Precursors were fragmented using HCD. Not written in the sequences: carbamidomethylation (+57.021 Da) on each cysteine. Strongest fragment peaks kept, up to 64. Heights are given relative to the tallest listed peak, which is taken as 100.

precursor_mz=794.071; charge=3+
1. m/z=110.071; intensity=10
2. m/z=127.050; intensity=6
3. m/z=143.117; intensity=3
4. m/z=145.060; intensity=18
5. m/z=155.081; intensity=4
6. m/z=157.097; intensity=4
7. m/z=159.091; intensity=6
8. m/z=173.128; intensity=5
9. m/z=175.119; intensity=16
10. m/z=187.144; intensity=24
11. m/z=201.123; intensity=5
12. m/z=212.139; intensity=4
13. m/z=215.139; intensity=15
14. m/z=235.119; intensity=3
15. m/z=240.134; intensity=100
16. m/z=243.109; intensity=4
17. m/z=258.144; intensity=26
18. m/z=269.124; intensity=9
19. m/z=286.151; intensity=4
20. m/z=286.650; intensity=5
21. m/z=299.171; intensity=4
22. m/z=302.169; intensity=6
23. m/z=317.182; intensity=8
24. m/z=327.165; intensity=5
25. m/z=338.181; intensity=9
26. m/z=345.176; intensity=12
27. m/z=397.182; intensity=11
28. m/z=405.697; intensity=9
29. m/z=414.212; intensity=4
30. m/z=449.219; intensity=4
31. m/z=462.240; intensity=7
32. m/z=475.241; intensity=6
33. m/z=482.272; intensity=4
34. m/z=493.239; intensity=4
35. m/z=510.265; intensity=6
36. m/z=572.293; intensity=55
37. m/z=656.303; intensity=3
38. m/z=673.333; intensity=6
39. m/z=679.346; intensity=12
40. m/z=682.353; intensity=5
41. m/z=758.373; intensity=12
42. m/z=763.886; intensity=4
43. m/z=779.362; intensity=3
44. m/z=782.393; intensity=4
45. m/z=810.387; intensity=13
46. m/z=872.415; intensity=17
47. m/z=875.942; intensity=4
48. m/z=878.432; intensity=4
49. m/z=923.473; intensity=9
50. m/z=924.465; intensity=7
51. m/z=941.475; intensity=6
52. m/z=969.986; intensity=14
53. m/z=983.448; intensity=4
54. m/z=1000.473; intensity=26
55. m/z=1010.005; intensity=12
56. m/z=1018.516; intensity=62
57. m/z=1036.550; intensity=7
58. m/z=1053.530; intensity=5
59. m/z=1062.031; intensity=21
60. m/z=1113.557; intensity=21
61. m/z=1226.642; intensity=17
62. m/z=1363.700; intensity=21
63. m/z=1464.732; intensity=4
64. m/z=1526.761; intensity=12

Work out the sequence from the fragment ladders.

The precursor at m/z 794.071 with charge 3+ has a neutral mass of 2379.191 Da.

The y series is read from the C-terminus and starts from water plus a proton (19.018):
y1 175.119: +156.101 = R
y2 338.181: +163.062 = Y
y3 475.241: +137.060 = H
y4 572.293: +97.052 = P
y5 758.373: +186.080 = W
y6 872.415: +114.042 = N
y7 1000.473: +128.058 = Q
y8 1113.557: +113.084 = L/I
y9 1226.642: +113.085 = L/I
y10 1363.700: +137.058 = H
y11 1526.761: +163.061 = Y
From the last y ion up to MH+: 853.44 = a stretch of undetermined residues

b series, read from the N-terminus, starting from a proton (1.007):
b 145.060: +144.053 = maybe G + S; order not shown
b 258.144: +113.084 = L/I
b 345.176: +87.032 = S

Across the two ladders, b 345.176 to the complement of y 1526.761: 509.27 = a stretch of undetermined residues

The steps fix [gap 144.053]LS[gap 509.27]YHLLQNWPHYR, where a mass stands for residues that they leave open. Each L may be isoleucine.

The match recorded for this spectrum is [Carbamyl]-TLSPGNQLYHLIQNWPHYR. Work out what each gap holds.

144.053 = [Carbamyl]-T (calculated 144.053)
509.27 = PGNQL (calculated 509.260)
Peptide mass: 2379.187 Da (calculated).

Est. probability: 99%
What each peak is:
110.071  imm. H
145.060  b1
155.081  PG internal
159.091  imm. W
173.128  LS-CO internal
175.119  y1
201.123  LS internal
235.119  PH internal
240.134  b2-H2O
243.109  NQ internal
258.144  b2
269.124  PGN internal
286.650  y4^2
317.182  a3
327.165  b3-H2O
338.181  y2
345.176  b3
397.182  PGNQ internal
414.212  LYH internal
475.241  y3
510.265  PGNQL internal
572.293  y4
673.333  PGNQLY internal
679.346  y16^3
682.353  y10^2
758.373  y5
763.886  y11^2
872.415  y6
875.942  y13-NH3^2
941.475  y14^2
969.986  y15^2
983.448  y7-NH3
1000.473  y7
1010.005  y16-NH3^2
1018.516  y16^2
1062.031  y17^2
1113.557  y8
1226.642  y9
1363.700  y10
1526.761  y11